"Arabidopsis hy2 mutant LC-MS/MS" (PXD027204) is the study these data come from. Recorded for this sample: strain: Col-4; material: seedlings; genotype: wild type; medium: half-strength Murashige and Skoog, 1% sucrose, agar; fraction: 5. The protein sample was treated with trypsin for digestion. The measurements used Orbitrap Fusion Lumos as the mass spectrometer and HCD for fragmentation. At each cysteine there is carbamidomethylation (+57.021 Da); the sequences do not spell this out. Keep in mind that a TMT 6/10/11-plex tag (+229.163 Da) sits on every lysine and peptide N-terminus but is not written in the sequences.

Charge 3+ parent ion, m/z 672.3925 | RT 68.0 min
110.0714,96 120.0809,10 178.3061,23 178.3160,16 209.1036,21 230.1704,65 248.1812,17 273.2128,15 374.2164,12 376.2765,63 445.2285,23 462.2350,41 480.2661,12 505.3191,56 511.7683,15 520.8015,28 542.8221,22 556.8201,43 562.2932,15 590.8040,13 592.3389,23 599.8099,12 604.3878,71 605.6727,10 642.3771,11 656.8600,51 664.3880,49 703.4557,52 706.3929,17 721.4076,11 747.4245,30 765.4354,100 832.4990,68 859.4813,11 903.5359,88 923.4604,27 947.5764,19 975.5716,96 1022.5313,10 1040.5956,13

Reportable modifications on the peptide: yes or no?
None.

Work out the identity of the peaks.
376.28 y1, 505.32 y2, 604.39 y3, 703.46 y4, 832.50 y5, 903.54 y6, 1040.60 y7, 520.80 y7++, 480.27 b2, 664.39 b4, 765.44 b5, 975.57 b7, 556.82 b8++, 592.34 b9++, 656.86 b10++, 706.39 b11++, 747.42 b5-H2O, 947.58 a7, 209.10 internal-HA, 110.07 immonium H, 230.17 cleaved tag

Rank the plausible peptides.
SYLATPLHAEVVEK [99%]

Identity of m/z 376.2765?
It is y1 at m/z 376.2765: the last residue (K), charge 1+.

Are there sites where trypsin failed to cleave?
No missed sites.

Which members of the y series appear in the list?
y1, y2, y3, y4, y5, y6 and y7.